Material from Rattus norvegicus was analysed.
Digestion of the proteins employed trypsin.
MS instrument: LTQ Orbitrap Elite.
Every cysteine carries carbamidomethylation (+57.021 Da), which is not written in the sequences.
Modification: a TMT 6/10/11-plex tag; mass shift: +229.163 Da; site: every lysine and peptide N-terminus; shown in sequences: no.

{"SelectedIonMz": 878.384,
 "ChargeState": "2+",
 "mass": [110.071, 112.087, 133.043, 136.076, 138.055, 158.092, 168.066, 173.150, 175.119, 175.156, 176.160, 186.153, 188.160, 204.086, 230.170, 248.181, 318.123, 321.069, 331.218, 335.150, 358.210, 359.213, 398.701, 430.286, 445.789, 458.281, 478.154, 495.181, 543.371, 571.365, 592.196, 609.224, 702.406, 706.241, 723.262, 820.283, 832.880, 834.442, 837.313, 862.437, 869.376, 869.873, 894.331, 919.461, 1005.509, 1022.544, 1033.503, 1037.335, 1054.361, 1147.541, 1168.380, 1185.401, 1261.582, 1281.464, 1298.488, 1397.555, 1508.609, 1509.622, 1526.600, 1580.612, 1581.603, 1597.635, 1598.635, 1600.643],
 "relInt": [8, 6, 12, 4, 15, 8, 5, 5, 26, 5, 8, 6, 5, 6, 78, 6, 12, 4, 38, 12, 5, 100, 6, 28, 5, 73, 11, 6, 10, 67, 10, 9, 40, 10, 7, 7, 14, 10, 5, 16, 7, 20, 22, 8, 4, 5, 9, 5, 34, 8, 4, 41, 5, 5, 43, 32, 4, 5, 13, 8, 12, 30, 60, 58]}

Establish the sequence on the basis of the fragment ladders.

The neutral mass is 1754.753 Da for the 2+ precursor at m/z 878.384.

The y-ion series, read from the C-terminus, with a start of 19.018 (water plus a proton):
y1 175.119: +156.101 = R
y2 335.150: +160.031 = C(+57.02)
y3 495.181: +160.031 = C(+57.02)
y4 609.224: +114.043 = N
y5 723.262: +114.038 = N
y6 837.313: +114.051 = N
y7 894.331: +57.018 = G
y8 1054.361: +160.030 = C(+57.02)
y9 1185.401: +131.040 = M
y10 1298.488: +113.087 = L/I
y11 1397.555: +99.067 = V
Whole peptide (MH+) minus the last y ion: 358.21 = E with the terminal +229.16

b series read N-terminus first; origin at a proton (1.007):
b1 359.213: +358.206 = E with the terminal +229.16
b2 458.281: +99.068 = V
b3 571.365: +113.084 = L/I
b4 702.406: +131.041 = M
b5 862.437: +160.031 = C(+57.02)
b6 919.461: +57.024 = G
b7 1033.503: +114.042 = N
b8 1147.541: +114.038 = N
b9 1261.582: +114.041 = N
How far from the last b ion to MH+ minus water? 476.17 = a stretch of undetermined residues

Peptide matched to the spectrum: EVLMCGNNNCCR, computed mass 1754.752 Da. The masses do not tell L from I, so that choice is not read from the ladders.

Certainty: 0.99
Fragment ions: y1 at 175.119, y2 at 335.150, y3 at 495.181, y4 at 609.224, y5 at 723.262, y6 at 837.313, y7 at 894.331, y8 at 1054.361, y9 at 1185.401, y10 at 1298.488, y11 at 1397.555, b1 at 359.213, b2 at 458.281, b3 at 571.365, b4 at 702.406, b5 at 862.437, b6 at 919.461, b7 at 1033.503, b8 at 1147.541, b9 at 1261.582, y1-NH3 at 158.092, y2-NH3 at 318.123, y3-NH3 at 478.154, y4-NH3 at 592.196, y5-NH3 at 706.241, y6-NH3 at 820.283, y8-NH3 at 1037.335, y9-NH3 at 1168.380, y10-NH3 at 1281.464, a1 at 331.218, a2 at 430.286, a3 at 543.371, a5 at 834.442, a7 at 1005.509, p-H2O++ at 869.376, p-NH3++ at 869.873, int CC at 321.069, imm. R-NH3 at 112.087, imm. C(cam) at 133.043, intact tag at 230.170